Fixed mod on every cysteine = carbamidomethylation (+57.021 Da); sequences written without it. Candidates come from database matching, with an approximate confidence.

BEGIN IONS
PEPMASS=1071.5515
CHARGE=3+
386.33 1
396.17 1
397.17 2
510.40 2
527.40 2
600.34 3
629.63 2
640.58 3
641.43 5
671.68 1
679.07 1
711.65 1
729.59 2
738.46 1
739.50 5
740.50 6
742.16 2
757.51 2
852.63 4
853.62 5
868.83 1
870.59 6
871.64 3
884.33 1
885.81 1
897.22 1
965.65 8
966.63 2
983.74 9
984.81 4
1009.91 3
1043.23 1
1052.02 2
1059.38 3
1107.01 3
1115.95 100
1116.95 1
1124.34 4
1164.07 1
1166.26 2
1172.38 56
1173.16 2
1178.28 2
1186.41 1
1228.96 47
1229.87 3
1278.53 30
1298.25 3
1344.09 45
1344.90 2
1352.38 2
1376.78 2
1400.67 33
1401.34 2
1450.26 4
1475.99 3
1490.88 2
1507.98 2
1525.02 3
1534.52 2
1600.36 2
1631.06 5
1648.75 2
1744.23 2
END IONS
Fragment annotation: 600.34 y5; 1475.99 y12; 1009.91 y17²⁺; 1115.95 y19²⁺; 1172.38 y20²⁺; 1228.96 y21²⁺; 1278.53 y22²⁺; 1344.09 y23²⁺; 1400.67 y24²⁺; 870.59 b8; 983.74 b9; 510.40 b5-NH3; 641.43 b6-NH3; 739.50 b7-H2O; 740.50 b7-NH3; 853.62 b8-NH3; 965.65 b9-H2O; 1298.25 b23-H2O²⁺; 1525.02 b27-H2O²⁺; 871.64 b8 iso1; 966.63 b9-H2O iso1; 984.81 b9 iso1
Candidate sequences:
* QADVIMVLLPDEIQGDVYKNEIEPNLEK (fairly high, 90%)
Chemical formula: C142H230N34O48S
Calculated monoisotopic mass: 3211.6322 Da
Mass error: +0.1 ppm
Intensity explained: 81%
Bonds covered: 9 of 27
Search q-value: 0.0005
Protein match: Ketol-acid reductoisomerase (NADP(+)) (ilvC, A6QIQ2)
Protein positions: 72-99
Species: Staphylococcus aureus

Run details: The sample under study is from Staphylococcus aureus subsp. aureus str. Newman. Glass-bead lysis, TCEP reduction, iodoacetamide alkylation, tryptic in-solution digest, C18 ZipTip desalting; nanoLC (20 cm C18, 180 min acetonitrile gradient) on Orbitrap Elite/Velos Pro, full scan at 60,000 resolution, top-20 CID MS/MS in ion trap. Sample conditions: strain: Newman; material: cells; medium: chemically defined medium without methionine; treatment: methionine addition after methionine deprivation; dose: 10 mM methionine. The peptides result from digestion with trypsin. Fragment masses are of low resolution, good to about 0.5 m/z.